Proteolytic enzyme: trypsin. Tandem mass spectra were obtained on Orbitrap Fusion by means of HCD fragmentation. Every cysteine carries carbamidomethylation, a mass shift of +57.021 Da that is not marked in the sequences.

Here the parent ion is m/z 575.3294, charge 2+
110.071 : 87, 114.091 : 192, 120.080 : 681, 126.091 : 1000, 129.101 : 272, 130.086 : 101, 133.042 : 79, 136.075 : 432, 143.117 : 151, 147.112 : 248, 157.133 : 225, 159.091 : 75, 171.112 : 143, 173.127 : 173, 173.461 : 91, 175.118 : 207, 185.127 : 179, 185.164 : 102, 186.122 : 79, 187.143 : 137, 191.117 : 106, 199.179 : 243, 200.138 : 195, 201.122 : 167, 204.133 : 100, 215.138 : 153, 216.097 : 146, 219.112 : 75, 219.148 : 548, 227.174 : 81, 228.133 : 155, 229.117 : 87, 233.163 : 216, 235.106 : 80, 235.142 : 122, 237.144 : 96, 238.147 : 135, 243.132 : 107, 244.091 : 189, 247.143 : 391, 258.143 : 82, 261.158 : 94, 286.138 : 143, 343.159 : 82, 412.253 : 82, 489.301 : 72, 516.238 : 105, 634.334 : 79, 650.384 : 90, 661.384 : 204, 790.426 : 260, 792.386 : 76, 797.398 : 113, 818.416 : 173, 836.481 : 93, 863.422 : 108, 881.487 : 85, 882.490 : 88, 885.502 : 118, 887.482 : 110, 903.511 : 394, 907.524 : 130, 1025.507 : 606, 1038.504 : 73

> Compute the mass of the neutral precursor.
1148.644 Da, from (m/z − 1.00728) × 2.

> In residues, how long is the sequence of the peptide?
Its length is 11 residues.

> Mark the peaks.
147.112  y1+ +K
489.301  y5+
661.384  y7+ +TA
790.426  y8+ +E
903.511  y9+ +L
247.143  b2+ +VF
129.101  y1-H2O+
130.086  y1-NH3+
885.502  y9-H2O+
219.148  a2+
216.097  int AGS
120.080  imm. F

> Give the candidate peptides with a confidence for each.
VFLETAGSVVK - 0.99